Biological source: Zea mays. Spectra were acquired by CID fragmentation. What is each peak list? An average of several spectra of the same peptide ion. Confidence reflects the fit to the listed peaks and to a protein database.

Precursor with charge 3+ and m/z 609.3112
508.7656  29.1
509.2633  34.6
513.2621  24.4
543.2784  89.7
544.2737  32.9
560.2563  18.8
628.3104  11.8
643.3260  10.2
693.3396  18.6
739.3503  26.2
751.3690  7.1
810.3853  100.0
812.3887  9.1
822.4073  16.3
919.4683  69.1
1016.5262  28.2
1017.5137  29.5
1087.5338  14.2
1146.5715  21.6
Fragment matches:
543.2784 y7
751.3690 y9
822.4073 y10
919.4683 y11
1016.5262 y12
508.7656 y12^2
1087.5338 y13
544.2737 y13^2
513.2621 b5
739.3503 b7
810.3853 b8
1146.5715 b12
509.2633 y12^2 iso1
1017.5137 y12 iso1
Best candidate: KSEPAPEAPPAAHPAGGGGK
Reliability: 0.90
Mods: none
Calculated monoisotopic mass: 1824.9119 Da
Matched intensity: 88%
Bond coverage: 8 of 19
Order not shown by the fragments: K1-A5, P6-E7, P14-K20